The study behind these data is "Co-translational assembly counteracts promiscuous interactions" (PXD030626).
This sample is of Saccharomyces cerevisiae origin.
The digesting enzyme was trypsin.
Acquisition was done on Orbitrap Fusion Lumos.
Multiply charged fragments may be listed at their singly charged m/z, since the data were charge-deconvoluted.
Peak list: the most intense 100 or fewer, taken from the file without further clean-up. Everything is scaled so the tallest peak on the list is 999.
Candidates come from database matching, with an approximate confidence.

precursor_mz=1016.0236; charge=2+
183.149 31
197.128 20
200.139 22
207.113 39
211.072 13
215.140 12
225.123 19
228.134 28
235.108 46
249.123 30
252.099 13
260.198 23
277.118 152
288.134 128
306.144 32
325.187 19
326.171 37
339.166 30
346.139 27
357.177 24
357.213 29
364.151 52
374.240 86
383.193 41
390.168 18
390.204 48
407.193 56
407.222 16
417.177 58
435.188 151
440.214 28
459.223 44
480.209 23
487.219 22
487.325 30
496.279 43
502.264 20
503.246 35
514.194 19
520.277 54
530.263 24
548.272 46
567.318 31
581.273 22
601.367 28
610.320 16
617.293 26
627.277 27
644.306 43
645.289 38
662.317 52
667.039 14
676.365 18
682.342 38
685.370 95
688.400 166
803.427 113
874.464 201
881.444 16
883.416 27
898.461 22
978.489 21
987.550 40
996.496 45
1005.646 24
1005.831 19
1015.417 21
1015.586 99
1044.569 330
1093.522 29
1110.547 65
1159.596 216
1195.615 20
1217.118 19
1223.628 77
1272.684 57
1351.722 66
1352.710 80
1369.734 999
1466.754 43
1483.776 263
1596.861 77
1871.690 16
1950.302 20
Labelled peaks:
| m/z | ion |
|---|---|
| 1369.734 | y13 |
| 1044.569 | y10 |
| 1483.776 | y14 |
| 1159.596 | y11 |
| 874.464 | y8 |
| 688.400 | y6 |
| 277.118 | int(FE) |
| 435.188 | b4 |
| 288.134 | b3-H2O |
| 803.427 | y7 |
| 685.370 | y13 2+ |
| 374.240 | y3 |
| 1352.710 | y13-NH3 |
| 1596.861 | y15 |
| 1351.722 | y13-H2O |
| 417.177 | b4-H2O |
| 1272.684 | y12 |
| 407.193 | a4 |
| 520.277 | a5 |
| 364.151 | int(SFE) |
| 662.317 | b6 |
| 390.204 | int(FEL) |
| 548.272 | b5 |
| 235.108 | int(SF) |
| 496.279 | int(PLDGL) |
| 644.306 | b6-H2O |
| 1466.754 | y14-NH3 |
| 383.193 | int(PLDG) |
| 987.550 | y9 |
| 207.113 | int(SF-CO) |
| 645.289 | b6-NH3 |
| 326.171 | int(PLD) |
| 306.144 | b3 |
| 567.318 | int(PLDGLA) |
| 249.123 | int(FE-CO) |
| 339.166 | int(ELN-H2O) |
| 487.325 | y4 |
| 357.213 | y3-NH3 |
| 440.214 | int(NPLD) |
| 228.134 | int(LN) |
| 601.367 | y5 |
| 346.139 | int(SFE-H2O) |
| 357.177 | int(ELN) |
| 530.263 | b5-H2O |
| 260.198 | y2 |
| 200.139 | int(LN-CO) |
| 325.187 | int(LNP) |
| 676.365 | y13-H2O 2+ |
ID: ASFELNPLDGLADSNLNIK (confidence 99%)
Modified residues: none | Theoretical neutral mass: 2030.0320 Da | Error: +0.3 ppm | Explained intensity: 81% | Protein match: Intermembrane lipid transfer protein VPS13 (VPS13, Q07878) | Location: 608-626 | Organism: Saccharomyces cerevisiae | Measured neutral mass: 2030.033 Da | Stretches of unproven order: A1-F3, I18-K19